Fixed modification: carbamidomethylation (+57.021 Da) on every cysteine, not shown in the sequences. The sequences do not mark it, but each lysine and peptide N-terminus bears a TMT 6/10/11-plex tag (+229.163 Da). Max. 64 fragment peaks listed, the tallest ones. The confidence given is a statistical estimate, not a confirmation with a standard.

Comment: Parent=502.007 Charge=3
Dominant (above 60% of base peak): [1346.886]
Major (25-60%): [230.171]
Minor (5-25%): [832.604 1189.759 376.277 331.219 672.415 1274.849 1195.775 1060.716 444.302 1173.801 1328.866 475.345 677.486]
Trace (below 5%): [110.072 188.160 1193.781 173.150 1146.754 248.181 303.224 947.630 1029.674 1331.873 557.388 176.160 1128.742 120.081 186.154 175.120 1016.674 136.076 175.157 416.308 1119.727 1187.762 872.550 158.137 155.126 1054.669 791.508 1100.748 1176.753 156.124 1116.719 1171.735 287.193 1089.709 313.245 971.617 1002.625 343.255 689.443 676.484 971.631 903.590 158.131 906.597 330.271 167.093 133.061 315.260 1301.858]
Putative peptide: TILDKVK (0.99)
Monoisotopic mass: 1503.0005 Da; Share of listed intensity explained: 39%; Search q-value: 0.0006; From protein: Pyrroline-5-carboxylate reductase 1, mitochondrial (PYCR1, P32322); Residues: 285-291; Observed mass: 1502.999 Da; Order not fixed by the main ion series: none
Explained peaks: [(376.277, "y1"), (475.345, "y2"), (832.604, "y3"), (947.630, "y4"), (1060.716, "y5"), (1173.801, "y6"), (331.219, "b1"), (444.302, "b2"), (557.388, "b3"), (672.415, "b4"), (1029.674, "b5"), (1128.742, "b6"), (303.224, "a1"), (416.308, "a2"), (1100.748, "a6"), (230.171, "tag ion")]

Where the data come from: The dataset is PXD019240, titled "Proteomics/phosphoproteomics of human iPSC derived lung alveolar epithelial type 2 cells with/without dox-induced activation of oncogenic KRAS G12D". Material from Homo sapiens was analysed. Experimental condition: strain: iPSC line with NKX2-1 GFP and SFTPC tdTomato reporters; material: iPSC-derived alveolar epithelial type 2 cells; genotype: doxycycline-inducible KRAS G12D in AAVS1; extract: whole proteome; tmt mix: doxycycline vs vehicle. Protease used: trypsin. Instrument of acquisition: Q Exactive HF-X. Fragments with a clear isotope pattern were recalculated as singly charged ions.